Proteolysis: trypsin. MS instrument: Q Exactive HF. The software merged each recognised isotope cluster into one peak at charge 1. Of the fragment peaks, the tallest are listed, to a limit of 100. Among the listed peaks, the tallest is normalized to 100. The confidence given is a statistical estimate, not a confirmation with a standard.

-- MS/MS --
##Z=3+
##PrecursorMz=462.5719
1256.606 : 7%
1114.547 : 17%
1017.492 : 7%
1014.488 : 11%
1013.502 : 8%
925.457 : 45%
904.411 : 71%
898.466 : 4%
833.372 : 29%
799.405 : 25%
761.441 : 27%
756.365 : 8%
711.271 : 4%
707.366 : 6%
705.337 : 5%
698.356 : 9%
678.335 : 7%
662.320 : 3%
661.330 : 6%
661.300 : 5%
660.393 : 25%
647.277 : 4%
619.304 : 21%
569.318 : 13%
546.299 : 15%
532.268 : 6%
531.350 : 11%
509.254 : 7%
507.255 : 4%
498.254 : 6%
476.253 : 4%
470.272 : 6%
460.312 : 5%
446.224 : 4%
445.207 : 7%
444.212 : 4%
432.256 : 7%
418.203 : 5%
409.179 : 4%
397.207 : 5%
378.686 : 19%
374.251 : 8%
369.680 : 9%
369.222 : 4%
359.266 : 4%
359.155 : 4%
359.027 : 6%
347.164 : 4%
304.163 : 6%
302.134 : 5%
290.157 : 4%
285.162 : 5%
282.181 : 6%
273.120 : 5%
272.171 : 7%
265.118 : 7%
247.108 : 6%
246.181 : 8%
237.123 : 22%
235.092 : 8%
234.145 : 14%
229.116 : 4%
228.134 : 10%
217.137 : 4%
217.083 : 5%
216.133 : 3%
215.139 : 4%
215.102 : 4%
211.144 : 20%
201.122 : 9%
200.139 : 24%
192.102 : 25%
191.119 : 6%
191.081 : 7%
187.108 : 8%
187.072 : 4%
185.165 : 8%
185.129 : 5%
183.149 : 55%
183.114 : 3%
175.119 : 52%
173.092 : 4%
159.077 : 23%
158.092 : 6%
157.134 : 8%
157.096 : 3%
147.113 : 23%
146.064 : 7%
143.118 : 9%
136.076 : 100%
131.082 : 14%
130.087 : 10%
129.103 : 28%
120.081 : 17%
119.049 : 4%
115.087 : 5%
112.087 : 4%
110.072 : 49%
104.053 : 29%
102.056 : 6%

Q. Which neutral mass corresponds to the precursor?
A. 1384.694 Da, the result of (m/z minus 1.00728) times 3.

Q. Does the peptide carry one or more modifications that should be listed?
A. No, none.

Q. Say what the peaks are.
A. imm R-NH3 (112.087), a2 (131.082), y1-NH3 (158.092), b2 (159.077), y1 (175.119), internal-ALP (282.181), y3 (374.251), y10^2+ (509.254), y5 (546.299), y6 (661.330), b8-H2O (707.366), y8 (833.372), y9 (904.411), y10 (1017.492), y11 (1114.547)

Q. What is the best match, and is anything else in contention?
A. SALPIAGDDGDAKR
P(correct): 99%

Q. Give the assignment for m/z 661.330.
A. The peak at m/z 661.330 is the ion y6, which here means the last 6 residues (DGDAKR), charge 1+.

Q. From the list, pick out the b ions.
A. b2.

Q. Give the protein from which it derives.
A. Glycerate dehydrogenase (SRIMR7_16505, A0ABY3Z0W8), residues 148 to 161.

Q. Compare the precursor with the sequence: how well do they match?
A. A theoretical m/z of 462.5722 puts the error at -0.6 ppm.